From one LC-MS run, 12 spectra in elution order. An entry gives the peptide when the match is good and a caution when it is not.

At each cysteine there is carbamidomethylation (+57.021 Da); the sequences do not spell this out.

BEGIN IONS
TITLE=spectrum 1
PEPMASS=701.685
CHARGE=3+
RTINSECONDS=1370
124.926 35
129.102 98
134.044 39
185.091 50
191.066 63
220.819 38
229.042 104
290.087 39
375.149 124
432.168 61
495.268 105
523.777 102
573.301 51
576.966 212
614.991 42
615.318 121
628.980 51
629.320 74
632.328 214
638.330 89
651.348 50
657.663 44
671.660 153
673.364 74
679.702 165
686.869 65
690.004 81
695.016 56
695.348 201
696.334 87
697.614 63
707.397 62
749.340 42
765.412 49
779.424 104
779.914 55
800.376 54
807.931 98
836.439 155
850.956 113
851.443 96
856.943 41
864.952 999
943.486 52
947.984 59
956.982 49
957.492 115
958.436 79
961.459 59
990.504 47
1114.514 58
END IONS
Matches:
  RKGPGPGGPGGAGVARGGAGGGPSGD | 90%
Modified residues: none; Calculated mass: 2102.0366 Da; Intensity explained: 45%; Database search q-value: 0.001; Observed mass: 2102.033 Da
Explained peaks: 134.044 y1+ +D, 191.066 y2+ +G, 375.149 y4+ +PS, 432.168 y5+ +G, 958.436 y12+, 1114.514 y14+ +GV, 707.397 b8+, 495.268 b12++, 523.777 b13++ +G, 573.301 b14++ +V, 686.869 b16++ +AR, 779.424 b19++ +GGA, 807.931 b20++ +G, 836.439 b21++ +G, 864.952 b22++ +G, 956.982 b24++ +PS, 947.984 b24-H2O++, 185.091 internal-PS

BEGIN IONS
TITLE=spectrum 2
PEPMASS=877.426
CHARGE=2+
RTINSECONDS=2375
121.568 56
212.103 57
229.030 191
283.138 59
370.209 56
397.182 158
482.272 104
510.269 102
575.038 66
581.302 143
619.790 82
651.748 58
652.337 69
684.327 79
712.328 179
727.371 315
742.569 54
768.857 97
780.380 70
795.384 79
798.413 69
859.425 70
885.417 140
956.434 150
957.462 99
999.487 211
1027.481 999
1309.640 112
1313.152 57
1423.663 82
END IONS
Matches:
  AAEAREQEAAPGGAGGLAAG | 90%
Modified residues: none; Calculated mass: 1752.8391 Da; Intensity explained: 64%; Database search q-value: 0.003; Observed mass: 1752.837 Da
Explained peaks: 727.371 y10+, 798.413 y11+ +A, 885.417 b8+, 956.434 b9+ +A, 1027.481 b10+ +A, 619.790 b13++ +PGG, 1423.663 b16+ +AGG, 712.328 b16++, 795.384 b18-H2O++, 999.487 a10+, 212.103 internal-PGG, 283.138 internal-APGG, 397.182 internal-PGGAGG

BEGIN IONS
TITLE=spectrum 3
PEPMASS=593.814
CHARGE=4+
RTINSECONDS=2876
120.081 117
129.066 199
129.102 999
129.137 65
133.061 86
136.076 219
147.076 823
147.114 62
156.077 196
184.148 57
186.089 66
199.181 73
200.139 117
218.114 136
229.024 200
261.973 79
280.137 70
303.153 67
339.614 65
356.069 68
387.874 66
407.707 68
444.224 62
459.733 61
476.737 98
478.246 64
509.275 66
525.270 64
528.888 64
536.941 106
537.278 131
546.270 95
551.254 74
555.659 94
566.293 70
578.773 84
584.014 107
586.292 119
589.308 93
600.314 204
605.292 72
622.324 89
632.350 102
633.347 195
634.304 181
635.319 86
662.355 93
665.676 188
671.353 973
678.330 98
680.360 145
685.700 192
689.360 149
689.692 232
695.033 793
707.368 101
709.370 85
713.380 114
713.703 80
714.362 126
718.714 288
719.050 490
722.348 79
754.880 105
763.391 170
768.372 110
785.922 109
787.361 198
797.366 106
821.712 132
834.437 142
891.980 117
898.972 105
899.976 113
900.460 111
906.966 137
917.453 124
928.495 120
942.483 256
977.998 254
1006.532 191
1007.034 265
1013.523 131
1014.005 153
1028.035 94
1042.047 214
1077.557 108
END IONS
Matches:
  KASSLPGSLQRSRSDIDVNAAAGA selected as M+1 | 90%
Modified residues: none; Calculated mass: 2370.2251 Da; Intensity explained: 38%; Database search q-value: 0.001; Observed mass: 2371.227 Da (M+1 peak)
Explained peaks: 147.076 y2+ +GA, 218.114 y3+ +A, 200.139 b2+ +KA, 785.922 b15++, 899.976 b17++ +ID, 600.314 b17+++, 633.347 b18+++ +V, 1006.532 b19++ +N, 671.353 b19+++, 1042.047 b20++ +A, 695.033 b20+++, 1077.557 b21++ +A, 718.714 b21+++, 129.066 y2-H2O+, 589.308 precursor-NH3++++, 719.050 b21+++ isotope, 1007.034 b19++ isotope

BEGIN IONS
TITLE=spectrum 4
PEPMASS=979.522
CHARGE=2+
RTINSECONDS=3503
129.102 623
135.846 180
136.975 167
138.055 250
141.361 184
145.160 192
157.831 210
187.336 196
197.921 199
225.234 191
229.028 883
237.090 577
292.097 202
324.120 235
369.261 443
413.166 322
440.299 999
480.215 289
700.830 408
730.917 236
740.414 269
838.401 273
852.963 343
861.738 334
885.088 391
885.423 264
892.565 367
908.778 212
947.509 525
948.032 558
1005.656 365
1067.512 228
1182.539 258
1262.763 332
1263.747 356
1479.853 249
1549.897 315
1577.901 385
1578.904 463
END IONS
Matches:
  RIVAPGKGILAADESVGSM(ox)A | 90%
Modified residues: oxidation on M19; Calculated mass: 1957.0303 Da; Intensity explained: 41%; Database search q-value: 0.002; Observed mass: 1957.029 Da
Explained peaks: 237.090 y2+ +M(ox)A, 324.120 y3+ +S, 480.215 y5+ +VG, 369.261 b3+ +RIV, 440.299 b4+ +A, 892.565 b9+, 1005.656 b10+ +L, 1262.763 b13+ +AAD, 1577.901 b16+ +ESV, 730.917 b15-H2O++, 852.963 b18-NH3++, 1549.897 a16+, 292.097 internal-GSM(ox), 1578.904 b16+ isotope

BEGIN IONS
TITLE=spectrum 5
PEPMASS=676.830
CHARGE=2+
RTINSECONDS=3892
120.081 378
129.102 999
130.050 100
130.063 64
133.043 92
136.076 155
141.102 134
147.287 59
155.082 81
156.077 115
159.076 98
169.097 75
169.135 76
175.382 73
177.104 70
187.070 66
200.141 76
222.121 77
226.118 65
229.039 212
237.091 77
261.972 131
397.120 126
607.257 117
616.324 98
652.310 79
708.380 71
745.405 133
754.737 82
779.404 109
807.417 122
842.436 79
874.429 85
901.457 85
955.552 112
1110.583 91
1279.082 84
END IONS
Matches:
  KQGFGNLPICM(ox)A selected as M+1 | 85%
Modified residues: oxidation on M11; Calculated mass: 1350.6424 Da; Intensity explained: 23%; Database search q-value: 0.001; Observed mass: 1351.645 Da (M+1 peak)
Explained peaks: 237.091 y2+ +M(ox)A, 397.120 y3+ +C, 607.257 y5+ +PI, 745.405 b7+, 842.436 b8+ +P, 955.552 b9+ +I, 120.081 imm F, 133.043 imm C(cam)

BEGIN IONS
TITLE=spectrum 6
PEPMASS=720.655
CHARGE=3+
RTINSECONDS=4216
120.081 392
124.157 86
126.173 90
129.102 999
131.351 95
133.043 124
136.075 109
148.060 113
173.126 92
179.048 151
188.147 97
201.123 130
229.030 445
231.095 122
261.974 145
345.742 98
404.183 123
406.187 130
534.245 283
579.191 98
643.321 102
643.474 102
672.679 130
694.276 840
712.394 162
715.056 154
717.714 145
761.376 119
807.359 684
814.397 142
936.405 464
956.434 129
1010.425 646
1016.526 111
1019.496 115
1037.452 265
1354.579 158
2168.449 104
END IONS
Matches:
  KMTN(deam)GFSGADLTEICQRAC | 90%
Modified residues: deamidation on N4; Calculated mass: 2158.9446 Da; Intensity explained: 48%; Observed mass: 2158.943 Da
Explained peaks: 179.048 y1+ +C, 406.187 y3+ +RA, 534.245 y4+ +Q, 694.276 y5+ +C, 807.359 y6+ +I, 404.183 y6++, 936.405 y7+ +E, 1037.452 y8+ +T, 1010.425 b10+, 120.081 imm F, 133.043 imm C(cam)

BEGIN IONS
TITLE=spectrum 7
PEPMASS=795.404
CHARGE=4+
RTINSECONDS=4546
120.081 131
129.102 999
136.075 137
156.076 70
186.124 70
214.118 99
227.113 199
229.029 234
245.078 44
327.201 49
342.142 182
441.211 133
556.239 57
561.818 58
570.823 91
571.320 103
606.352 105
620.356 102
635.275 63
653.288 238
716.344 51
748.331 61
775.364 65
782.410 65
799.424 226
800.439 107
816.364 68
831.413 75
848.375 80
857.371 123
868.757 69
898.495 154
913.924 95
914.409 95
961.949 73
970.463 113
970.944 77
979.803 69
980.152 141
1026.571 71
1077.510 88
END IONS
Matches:
  KLGVTANDVKNVIIWGNHSSTQYPDVN(deam)HA | 90%
Modified residues: deamidation on N27; Calculated mass: 3177.5843 Da; Intensity explained: 52%; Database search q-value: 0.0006; Observed mass: 3177.587 Da
Explained peaks: 227.113 y2+ +HA, 342.142 y3+ +N(deam), 441.211 y4+ +V, 556.239 y5+ +D, 653.288 y6+ +P, 816.364 y7+ +Y, 857.371 y15++, 913.924 y16++ +I, 970.463 y17++ +I, 979.803 y27+++, 799.424 b8+, 898.495 b9+ +V, 570.823 b11++ +KN, 620.356 b12++ +V, 635.275 y6-H2O+, 848.375 y15-H2O++, 961.949 y17-NH3++, 782.410 b8-NH3+, 561.818 b11-H2O++, 186.124 internal-NV-CO, 214.118 internal-NV, 327.201 internal-NVI, 136.075 imm Y, 571.320 b11++ isotope

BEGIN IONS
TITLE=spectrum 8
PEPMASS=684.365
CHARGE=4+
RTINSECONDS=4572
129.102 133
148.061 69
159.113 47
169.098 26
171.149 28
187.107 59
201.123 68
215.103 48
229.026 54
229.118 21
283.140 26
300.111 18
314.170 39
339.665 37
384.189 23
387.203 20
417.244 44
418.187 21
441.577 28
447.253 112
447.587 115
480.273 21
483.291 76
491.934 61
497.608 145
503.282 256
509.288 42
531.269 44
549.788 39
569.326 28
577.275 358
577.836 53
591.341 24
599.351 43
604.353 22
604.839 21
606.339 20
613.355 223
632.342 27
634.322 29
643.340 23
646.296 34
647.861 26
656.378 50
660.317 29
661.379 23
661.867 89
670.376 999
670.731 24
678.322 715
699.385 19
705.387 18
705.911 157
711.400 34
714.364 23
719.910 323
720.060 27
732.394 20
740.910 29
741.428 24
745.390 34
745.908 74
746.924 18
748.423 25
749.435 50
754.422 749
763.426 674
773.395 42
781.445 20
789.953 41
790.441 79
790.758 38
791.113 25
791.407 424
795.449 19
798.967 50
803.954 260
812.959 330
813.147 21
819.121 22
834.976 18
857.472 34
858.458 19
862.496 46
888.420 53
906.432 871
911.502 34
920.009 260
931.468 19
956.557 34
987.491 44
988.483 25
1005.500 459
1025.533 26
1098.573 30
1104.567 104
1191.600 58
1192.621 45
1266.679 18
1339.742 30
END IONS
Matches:
  GKLTGMAFRVPTANVSVVDLTCRLE | 90%
Modified residues: only the fixed ones; Calculated mass: 2733.4306 Da; Intensity explained: 34%; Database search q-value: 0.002; Observed mass: 2733.431 Da
Explained peaks: 148.061 y1+ +E, 417.244 y3+ +RL, 577.275 y4+ +C, 678.322 y5+ +T, 339.665 y5++, 791.407 y6+ +L, 906.432 y7+ +D, 1005.500 y8+ +V, 1104.567 y9+ +V, 1191.600 y10+ +S, 720.060 b21+++, 773.395 b22+++ +C, 660.317 y5-H2O+, 387.203 y6-H2O++, 888.420 y7-H2O+, 987.491 y8-H2O+, 988.483 y8-NH3+, 169.098 b2-NH3+, 314.170 internal-VVD, 384.189 internal-PTAN, 418.187 internal-TCR, 531.269 internal-LTCR

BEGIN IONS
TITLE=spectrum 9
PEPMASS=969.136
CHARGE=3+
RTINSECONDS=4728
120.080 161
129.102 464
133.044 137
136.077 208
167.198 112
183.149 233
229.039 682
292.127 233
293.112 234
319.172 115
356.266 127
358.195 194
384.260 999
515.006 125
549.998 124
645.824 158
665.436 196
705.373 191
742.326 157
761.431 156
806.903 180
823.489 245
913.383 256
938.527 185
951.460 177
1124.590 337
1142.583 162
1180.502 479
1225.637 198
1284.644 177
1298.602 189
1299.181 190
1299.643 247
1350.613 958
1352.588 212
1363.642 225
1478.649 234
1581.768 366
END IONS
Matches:
  KGVVPLAGTDGETTTQGLD(-h2o)GLSERCAQY | 35%
Observed mass: 2904.386 Da
Explained peaks: 913.383 y7+, 1180.502 y10+ +D(-h2o)GL, 1350.613 y12+ +GL, 1478.649 y13+ +Q, 384.260 b4+, 665.436 b7+ +PLA, 823.489 b9+ +GT, 938.527 b10+ +D, 1124.590 b12+ +GE, 1225.637 b13+ +T, 806.903 b17++, 292.127 y2-H2O+, 293.112 y2-NH3+, 705.373 b15-H2O++, 356.266 a4+, 133.044 imm C(cam), 136.077 imm Y

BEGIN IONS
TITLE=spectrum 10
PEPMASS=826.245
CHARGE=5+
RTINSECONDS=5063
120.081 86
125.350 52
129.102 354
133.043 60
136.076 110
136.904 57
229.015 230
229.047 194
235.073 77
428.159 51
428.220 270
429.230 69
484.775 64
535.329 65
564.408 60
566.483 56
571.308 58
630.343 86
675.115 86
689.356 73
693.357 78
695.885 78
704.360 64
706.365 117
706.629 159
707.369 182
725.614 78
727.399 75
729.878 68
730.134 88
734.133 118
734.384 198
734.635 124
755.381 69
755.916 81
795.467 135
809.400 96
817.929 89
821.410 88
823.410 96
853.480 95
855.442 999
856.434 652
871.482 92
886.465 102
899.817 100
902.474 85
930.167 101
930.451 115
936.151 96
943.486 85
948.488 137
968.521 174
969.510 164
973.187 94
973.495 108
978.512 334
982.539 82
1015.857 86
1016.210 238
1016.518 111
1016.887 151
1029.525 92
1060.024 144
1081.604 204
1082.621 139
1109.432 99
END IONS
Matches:
  KAGQVIRIICILSHPIKN(deam)TNDANSCQIIIPQNQVNR | 20%
  KAGQVIRIICILSHPIKNTN(deam)DANSCQIIIPQNQVNR | 15%
  KAGQVIRIICILSHPIKNTNDAN(deam)SCQIIIPQNQVNR | 15%
Observed mass: 4126.189 Da
Explained peaks for the first candidate: 630.343 y5+, 855.442 y7+ +PQ, 428.220 y7++, 968.521 y8+ +I, 484.775 y8++, 1081.604 y9+ +I, 795.467 b14++, 853.480 b23+++, 978.512 b26+++ +SCQ, 1016.210 b27+++ +I, 120.081 b3-H2O++, 133.043 imm C(cam)

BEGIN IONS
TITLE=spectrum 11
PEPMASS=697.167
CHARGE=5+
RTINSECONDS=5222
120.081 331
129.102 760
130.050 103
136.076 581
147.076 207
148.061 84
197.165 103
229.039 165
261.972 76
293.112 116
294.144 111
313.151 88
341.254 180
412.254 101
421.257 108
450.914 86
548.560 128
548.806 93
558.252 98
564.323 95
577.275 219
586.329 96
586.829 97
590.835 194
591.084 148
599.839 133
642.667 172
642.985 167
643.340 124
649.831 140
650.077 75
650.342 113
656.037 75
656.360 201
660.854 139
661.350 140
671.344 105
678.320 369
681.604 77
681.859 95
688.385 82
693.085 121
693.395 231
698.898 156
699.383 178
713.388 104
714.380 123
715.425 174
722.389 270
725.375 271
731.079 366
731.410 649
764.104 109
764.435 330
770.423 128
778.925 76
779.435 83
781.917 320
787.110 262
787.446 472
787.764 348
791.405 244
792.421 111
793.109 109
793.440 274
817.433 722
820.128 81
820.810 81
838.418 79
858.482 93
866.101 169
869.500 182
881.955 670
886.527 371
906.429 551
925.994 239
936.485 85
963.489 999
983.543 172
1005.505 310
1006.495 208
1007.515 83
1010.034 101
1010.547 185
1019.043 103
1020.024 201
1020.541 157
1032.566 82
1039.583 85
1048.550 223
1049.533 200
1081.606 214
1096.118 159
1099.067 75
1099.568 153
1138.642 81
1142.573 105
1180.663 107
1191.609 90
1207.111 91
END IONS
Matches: no confident match
Observed mass: 3480.799 Da

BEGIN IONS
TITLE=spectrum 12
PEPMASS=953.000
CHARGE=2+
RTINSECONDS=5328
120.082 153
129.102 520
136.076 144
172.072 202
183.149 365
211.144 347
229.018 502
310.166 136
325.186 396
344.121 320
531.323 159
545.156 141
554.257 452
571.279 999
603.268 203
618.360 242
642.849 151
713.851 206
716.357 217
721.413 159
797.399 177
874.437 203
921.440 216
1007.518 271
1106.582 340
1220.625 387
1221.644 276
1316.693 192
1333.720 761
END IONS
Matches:
  KAFLASPEYVNLPINGNG selected as M+1 | 90%
Modified residues: none; Calculated mass: 1902.9840 Da; Intensity explained: 67%; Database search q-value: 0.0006; Observed mass: 1903.985 Da (M+1 peak)
Explained peaks: 571.279 y6+, 531.323 b5+, 618.360 b6+ +S, 1007.518 b9+ +PEY, 1106.582 b10+ +V, 1220.625 b11+ +N, 1333.720 b12+ +L, 172.072 y2-H2O+, 344.121 y4-NH3+, 554.257 y6-NH3+, 1316.693 b12-NH3+, 183.149 internal-LP-CO, 211.144 internal-LP, 325.186 internal-NLP, 716.357 internal-PEYVNL, 120.082 imm F, 136.076 imm Y

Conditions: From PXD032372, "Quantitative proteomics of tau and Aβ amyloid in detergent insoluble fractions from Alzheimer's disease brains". Taxon: Homo sapiens. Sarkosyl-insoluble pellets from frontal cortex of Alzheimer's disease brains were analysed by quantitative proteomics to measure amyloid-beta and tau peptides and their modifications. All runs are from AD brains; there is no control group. Experimental condition: material: frontal cortex; clinical group: Alzheimer's disease. The peptides come from proteins digested with Lys-N. Tandem mass spectra were obtained on Orbitrap Eclipse by means of HCD fragmentation.